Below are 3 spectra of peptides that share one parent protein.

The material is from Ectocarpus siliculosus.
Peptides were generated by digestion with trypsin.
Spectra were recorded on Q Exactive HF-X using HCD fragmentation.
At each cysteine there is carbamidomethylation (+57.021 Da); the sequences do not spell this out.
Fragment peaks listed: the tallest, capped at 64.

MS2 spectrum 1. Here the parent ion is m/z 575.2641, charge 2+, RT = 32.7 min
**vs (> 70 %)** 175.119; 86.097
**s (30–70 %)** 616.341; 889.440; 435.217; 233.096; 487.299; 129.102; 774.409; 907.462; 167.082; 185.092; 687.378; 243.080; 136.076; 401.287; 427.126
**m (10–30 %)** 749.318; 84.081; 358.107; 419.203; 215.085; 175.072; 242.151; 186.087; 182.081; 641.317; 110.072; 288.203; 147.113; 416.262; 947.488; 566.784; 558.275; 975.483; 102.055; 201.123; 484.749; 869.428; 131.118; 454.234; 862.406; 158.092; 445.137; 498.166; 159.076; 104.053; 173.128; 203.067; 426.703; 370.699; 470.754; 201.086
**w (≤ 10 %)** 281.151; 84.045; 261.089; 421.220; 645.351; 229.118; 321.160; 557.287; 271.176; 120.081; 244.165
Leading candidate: EMDSAEAQIR
Chance of being right: 99%
Annotation: 175.119 y1, 288.203 y2, 416.262 y3, 487.299 y4, 616.341 y5, 687.378 y6, 774.409 y7, 889.440 y8, 261.089 b2, 158.092 y1-NH3, 271.176 y2-NH3, 243.080 b2-H2O, 358.107 b3-H2O, 445.137 b4-H2O, 102.055 a1, 233.096 a2, 159.076 int(SA), 175.072 int(DS-CO), 201.086 int(AE), 203.067 int(DS), 242.151 int(QI), 84.045 E-H2O immonium, 86.097 L/I immonium, 104.053 M immonium

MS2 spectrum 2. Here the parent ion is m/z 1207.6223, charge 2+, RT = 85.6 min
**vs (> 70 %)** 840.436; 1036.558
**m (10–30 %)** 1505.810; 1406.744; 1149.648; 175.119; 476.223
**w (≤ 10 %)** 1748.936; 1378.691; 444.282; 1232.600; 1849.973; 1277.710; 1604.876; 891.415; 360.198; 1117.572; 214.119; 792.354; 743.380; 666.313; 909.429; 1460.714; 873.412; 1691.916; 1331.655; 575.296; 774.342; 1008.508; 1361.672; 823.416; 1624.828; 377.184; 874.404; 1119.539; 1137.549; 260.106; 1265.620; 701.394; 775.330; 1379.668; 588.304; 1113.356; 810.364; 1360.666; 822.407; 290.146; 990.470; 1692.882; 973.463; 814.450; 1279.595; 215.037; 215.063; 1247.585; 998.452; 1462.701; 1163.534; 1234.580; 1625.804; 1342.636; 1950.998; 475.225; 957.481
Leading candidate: VNYSTTGSVVEQLPVPPAVWDR
Chance of being right: 99%
Annotation: 175.119 y1, 290.146 y2, 476.223 y3, 575.296 y4, 743.380 y6, 840.436 y7, 1036.558 y9, 1149.648 y10, 1277.710 y11, 1406.744 y12, 1505.810 y13, 1604.876 y14, 1691.916 y15, 1748.936 y16, 1849.973 y17, 1950.998 y18, 214.119 b2, 377.184 b3, 666.313 b6, 810.364 b8, 909.429 b9, 1008.508 b10, 1137.549 b11, 1265.620 b12, 1378.691 b13, 823.416 y7-NH3, 792.354 b8-H2O, 891.415 b9-H2O, 990.470 b10-H2O, 1119.539 b11-H2O, 1247.585 b12-H2O, 1360.666 b13-H2O, 1361.672 b13-NH3

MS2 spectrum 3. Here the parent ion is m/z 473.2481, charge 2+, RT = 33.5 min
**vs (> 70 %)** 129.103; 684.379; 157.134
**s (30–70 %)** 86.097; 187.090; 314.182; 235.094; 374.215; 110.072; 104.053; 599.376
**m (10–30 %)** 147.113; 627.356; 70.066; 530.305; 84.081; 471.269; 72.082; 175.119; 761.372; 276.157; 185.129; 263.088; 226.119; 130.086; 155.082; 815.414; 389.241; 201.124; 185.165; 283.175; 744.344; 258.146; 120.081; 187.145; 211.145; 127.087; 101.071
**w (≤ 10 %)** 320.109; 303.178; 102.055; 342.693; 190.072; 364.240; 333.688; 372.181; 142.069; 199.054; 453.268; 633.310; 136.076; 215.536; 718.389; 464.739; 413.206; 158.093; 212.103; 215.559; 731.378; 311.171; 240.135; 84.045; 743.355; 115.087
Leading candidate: AIQDEIEK
Chance of being right: 99%
Annotation: 147.113 y1, 276.157 y2, 389.241 y3, 633.310 y5, 761.372 y6, 185.129 b2, 129.103 y1-H2O, 130.086 y1-NH3, 258.146 y2-H2O, 743.355 y6-H2O, 744.344 y6-NH3, 372.181 y6-H2O^2+, 157.134 a2, 464.739 parent-NH3^2+, 84.045 E-H2O immonium, 84.081 K-NH3 immonium, 86.097 L/I immonium, 101.071 Q immonium, 102.055 E immonium

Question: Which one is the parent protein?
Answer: peptidylprolyl isomerase (Esi_0201_0031, D8LI28).

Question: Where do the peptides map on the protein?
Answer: AIQDEIEK (64-71), VNYSTTGSVVEQLPVPPAVWDR (82-103), EMDSAEAQIR (128-137).

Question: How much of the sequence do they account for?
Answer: 40 of 443 amino acid residues (9%).